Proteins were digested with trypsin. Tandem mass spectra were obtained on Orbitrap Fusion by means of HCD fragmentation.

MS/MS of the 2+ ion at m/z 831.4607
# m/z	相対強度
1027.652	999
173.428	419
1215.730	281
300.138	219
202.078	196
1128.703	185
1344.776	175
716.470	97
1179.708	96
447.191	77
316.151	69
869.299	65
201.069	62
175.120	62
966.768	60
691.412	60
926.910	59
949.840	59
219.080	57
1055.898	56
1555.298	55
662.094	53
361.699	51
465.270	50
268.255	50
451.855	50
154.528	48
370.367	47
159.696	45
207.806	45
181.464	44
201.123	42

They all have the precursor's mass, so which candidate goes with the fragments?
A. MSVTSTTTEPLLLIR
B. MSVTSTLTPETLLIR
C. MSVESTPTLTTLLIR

The answer is MSVESTPTLTTLLIR, option C. Matches among the b and y ions: 3 for A, 3 for B and 8 for C.

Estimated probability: 99%
Ions assigned:
- 1027.652: y9
- 1215.730: y11
- 300.138: b3-H2O
- 1128.703: y10
- 1344.776: y12
- 716.470: y6
- 447.191: b4
- 316.151: int. SVE
- 201.069: b2-H2O
- 175.120: y1
- 219.080: b2